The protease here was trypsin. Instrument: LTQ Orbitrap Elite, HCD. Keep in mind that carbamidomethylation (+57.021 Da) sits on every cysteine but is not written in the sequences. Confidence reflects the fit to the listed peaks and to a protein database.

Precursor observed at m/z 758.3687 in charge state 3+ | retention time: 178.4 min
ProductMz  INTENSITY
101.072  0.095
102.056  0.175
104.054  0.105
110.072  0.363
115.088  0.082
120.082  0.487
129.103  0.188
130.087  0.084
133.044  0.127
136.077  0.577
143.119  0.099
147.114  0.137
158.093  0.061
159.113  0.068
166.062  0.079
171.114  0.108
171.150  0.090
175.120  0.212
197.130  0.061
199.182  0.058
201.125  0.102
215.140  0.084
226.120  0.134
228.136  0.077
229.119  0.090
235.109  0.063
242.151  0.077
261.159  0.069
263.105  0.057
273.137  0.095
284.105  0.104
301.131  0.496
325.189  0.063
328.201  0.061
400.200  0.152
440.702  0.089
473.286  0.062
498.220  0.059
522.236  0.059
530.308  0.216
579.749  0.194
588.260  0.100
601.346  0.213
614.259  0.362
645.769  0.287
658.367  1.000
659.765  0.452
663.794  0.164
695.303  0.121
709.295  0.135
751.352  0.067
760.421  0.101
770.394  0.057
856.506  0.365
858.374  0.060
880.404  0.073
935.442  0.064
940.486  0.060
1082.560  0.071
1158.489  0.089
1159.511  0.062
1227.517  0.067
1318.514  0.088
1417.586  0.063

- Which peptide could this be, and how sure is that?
  YHVVDHEYDCVVVGAGGAGLR
How sure: almost certain, 99%

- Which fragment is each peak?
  [(102.056, "E immonium"), (110.072, "H immonium"), (133.044, "C(cam) immonium"), (136.077, "Y immonium"), (143.119, "internal GL-CO"), (158.093, "y1-NH3"), (171.114, "internal GL"), (175.120, "y1"), (228.136, "internal VGA"), (242.151, "internal AGL"), (273.137, "a2"), (301.131, "b2"), (328.201, "y3-NH3"), (400.200, "b3"), (440.702, "b7 2+"), (473.286, "y5"), (522.236, "b8 2+"), (530.308, "y6"), (579.749, "b9 2+"), (601.346, "y7"), (658.367, "y8"), (659.765, "b10 2+"), (709.295, "b11 2+"), (751.352, "b6"), (856.506, "y10"), (880.404, "b7"), (1158.489, "b9"), (1318.514, "b10"), (1417.586, "b11")]